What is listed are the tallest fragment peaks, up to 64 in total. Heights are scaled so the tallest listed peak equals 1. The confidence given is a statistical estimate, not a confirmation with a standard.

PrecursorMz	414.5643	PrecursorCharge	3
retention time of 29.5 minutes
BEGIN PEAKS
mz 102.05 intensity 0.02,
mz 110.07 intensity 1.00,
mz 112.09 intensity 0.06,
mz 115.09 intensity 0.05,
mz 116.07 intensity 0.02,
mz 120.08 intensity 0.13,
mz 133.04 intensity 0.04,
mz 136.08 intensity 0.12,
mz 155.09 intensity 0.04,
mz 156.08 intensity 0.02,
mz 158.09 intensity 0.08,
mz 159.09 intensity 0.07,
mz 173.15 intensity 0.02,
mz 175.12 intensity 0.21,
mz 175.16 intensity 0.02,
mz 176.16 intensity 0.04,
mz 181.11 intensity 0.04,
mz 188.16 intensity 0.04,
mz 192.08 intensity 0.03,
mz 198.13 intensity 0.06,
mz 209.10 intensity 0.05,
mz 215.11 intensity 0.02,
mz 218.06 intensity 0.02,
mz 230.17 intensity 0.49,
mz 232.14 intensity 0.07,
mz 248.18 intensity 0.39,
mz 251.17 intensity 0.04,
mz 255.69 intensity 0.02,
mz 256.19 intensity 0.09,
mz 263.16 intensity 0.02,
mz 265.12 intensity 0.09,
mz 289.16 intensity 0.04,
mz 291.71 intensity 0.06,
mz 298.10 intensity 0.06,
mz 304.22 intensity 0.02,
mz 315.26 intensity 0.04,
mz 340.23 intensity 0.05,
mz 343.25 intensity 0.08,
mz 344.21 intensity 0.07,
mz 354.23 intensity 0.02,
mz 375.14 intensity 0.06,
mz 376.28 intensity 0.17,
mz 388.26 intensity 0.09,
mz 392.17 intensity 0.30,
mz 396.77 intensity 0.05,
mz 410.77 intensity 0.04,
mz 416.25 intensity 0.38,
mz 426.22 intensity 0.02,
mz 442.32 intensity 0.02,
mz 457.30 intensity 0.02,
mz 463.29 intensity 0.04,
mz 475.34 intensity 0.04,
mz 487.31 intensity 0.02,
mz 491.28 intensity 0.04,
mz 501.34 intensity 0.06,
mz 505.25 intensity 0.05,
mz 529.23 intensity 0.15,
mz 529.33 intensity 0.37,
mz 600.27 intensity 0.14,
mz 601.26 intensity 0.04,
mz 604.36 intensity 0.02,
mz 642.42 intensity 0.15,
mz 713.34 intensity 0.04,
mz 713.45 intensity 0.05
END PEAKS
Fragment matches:
immonium H: 110.07
immonium R-NH3: 112.09
immonium C(cam): 133.04
y1-NH3: 158.09
immonium W: 159.09
y1: 175.12
int AH-CO: 181.11
int AH: 209.10
y2-NH3: 215.11
int C[Carbamidomethyl]G: 218.06
cleaved tag: 230.17
y2: 232.14
y4++: 265.12
int HC[Carbamidomethyl]: 298.10
y3-NH3: 375.14
a1: 388.26
y3: 392.17
b1: 416.25
a2: 501.34
y4: 529.23
b2: 529.33
y5: 600.27
b3: 642.42
y6: 713.34
b4: 713.45
Interpretation: [TMT6plex]-WLLAHC[Carbamidomethyl]GR
Assignment confidence: 0.99
PTMs: a TMT 6/10/11-plex tag on the N-terminus and carbamidomethylation on C6 | Error: +0.7 ppm | Explained intensity: 66% | Protein: DNA-dependent protein kinase catalytic subunit (PRKDC, P78527) | Residues: 1171-1178 | Organism: Homo sapiens | Residues the ladder does not order: none

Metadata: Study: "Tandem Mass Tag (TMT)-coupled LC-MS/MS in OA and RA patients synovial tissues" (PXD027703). Species: Homo sapiens. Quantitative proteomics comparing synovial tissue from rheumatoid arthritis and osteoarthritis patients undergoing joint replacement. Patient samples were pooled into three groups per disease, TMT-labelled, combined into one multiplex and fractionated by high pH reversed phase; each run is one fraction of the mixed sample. Digestion enzyme: trypsin. Instrument used: Q Exactive. Fragmentation used: HCD.